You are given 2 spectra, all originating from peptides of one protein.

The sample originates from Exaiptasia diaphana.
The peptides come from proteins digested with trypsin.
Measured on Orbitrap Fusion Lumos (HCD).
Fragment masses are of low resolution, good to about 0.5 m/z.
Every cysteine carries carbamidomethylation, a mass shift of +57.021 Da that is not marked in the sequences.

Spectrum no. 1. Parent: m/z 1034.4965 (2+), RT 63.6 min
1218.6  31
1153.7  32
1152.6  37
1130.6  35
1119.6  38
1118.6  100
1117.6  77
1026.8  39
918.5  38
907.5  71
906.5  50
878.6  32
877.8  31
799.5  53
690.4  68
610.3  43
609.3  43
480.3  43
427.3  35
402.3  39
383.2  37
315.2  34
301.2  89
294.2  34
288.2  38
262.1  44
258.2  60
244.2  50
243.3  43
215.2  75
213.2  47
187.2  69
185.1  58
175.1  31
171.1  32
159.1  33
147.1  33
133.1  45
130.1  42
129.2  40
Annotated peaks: 1117.6: y9; 185.1: a2; 906.5: y7; 213.2: b2; 609.3: y4; 480.3: y3; 129.2: y1-H2O; 294.2: y2; 147.1: y1; 159.1: Imm-W; 1218.6: y10
Peptide matches:
  LVCTFNDTPNPTVEWFK	high, 99%

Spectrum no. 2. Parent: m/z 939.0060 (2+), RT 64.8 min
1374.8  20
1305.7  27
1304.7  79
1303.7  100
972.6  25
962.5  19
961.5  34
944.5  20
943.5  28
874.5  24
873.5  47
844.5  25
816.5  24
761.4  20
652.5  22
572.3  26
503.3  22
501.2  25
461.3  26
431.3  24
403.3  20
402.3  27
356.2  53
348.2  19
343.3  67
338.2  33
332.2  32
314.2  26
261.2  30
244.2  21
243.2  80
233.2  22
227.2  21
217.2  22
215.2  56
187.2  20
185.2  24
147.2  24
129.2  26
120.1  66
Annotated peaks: 1303.7: y13; 243.2: b2; 1304.7: y13 iso1; 343.3: y3; 120.1: Imm-F; 215.2: a2; 356.2: b3; 873.5: y9; 338.2: b3-H2O; 129.2: y1-H2O; 972.6: y10; 147.2: y1; 874.5: y9 iso1; 816.5: y8; 503.3: b4; 652.5: y13²⁺; 1374.8: y14; 761.4: y15²⁺
Peptide matches:
  EILFAPSFVGGTDTVPVK	high, 99%

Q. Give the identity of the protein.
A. non-specific serine/threonine protein kinase (A0A913YCT5).